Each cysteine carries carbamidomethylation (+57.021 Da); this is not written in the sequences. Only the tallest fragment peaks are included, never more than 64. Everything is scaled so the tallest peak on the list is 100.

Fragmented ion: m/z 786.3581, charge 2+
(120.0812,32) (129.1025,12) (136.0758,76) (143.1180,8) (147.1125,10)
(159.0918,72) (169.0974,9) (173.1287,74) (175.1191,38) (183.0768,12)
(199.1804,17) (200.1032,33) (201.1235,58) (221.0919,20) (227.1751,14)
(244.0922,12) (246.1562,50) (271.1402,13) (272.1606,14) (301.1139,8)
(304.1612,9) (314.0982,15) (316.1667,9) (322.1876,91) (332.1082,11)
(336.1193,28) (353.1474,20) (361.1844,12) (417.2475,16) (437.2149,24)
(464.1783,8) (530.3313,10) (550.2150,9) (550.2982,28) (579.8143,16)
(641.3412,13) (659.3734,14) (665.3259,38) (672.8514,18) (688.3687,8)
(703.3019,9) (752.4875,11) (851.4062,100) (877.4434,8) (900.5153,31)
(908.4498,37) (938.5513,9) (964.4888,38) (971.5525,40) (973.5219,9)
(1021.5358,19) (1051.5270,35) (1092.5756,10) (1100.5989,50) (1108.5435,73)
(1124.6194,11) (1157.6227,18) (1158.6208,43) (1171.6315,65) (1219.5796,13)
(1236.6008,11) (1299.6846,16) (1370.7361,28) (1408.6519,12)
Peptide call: YGDQGSIWDIDFR - 99%
Mods: none; Elemental formula: C71H98N18O23; Theoretical neutral mass: 1570.7052 Da; Precursor mass error: -2.3 ppm; Backbone bonds with an ion: 12 of 12; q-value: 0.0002; Observed mass: 1570.702 Da; Residues whose order the peaks leave open: none
Fragment annotation: {"175.1191": "y1", "322.1876": "y2", "437.2149": "y3", "550.2982": "y4", "665.3259": "y5", "851.4062": "y6", "964.4888": "y7", "1051.5270": "y8", "1108.5435": "y9", "1236.6008": "y10", "1408.6519": "y12", "221.0919": "b2", "336.1193": "b3", "464.1783": "b4", "1219.5796": "y10-NH3", "703.3019": "b7-H2O", "173.1287": "int(SI-CO)", "201.1235": "int(SI)", "244.0922": "int(DQ)", "301.1139": "int(GDQ)", "120.0812": "imm F", "136.0758": "imm Y", "159.0918": "imm W"}

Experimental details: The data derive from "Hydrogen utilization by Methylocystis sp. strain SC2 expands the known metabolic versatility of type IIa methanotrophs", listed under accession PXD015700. The sample was sourced from Methylocystis hydrogenophila. The protease used was trypsin. Instrument = Q Exactive.